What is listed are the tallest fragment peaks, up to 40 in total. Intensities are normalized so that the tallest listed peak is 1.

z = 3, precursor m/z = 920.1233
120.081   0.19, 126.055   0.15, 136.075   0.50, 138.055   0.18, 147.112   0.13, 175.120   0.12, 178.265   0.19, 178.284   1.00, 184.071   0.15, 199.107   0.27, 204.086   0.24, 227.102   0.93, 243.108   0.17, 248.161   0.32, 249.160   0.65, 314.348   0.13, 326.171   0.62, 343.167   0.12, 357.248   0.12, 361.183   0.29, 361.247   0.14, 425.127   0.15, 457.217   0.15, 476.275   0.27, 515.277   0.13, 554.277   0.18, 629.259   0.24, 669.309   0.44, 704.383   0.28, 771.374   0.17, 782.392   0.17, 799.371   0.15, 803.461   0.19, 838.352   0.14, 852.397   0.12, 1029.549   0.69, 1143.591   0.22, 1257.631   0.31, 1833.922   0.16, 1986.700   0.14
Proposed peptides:
1. YLPEVMGDGLANQINNPEVEVDITK - 90%
PTMs: none
Theoretical neutral mass: 2757.3531 Da
Precursor error: -1.8 ppm
Explained intensity: 47%
Cleavages seen: 9 of 24
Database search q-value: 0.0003
Stretches of unproven order: Y1-I14, P17-E18, E20-V21
Assigned peaks: 1029.549 y9, 249.160 a2, 326.171 int PEV, 136.075 Imm-Y, 669.309 int PEVEVD, 248.161 y2, 1257.631 y11, 704.383 y6, 476.275 y4, 629.259 int PEVMGD, 1143.591 y10, 803.461 y7, 361.247 y3, 147.112 y1, 515.277 y9²⁺

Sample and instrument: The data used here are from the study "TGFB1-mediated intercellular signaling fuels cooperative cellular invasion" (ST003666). organism=Homo sapiens. Digestion: trypsin. The spectra come from Thermo Orbitrap Fusion Lumos Tribrid, and fragmentation was by HCD.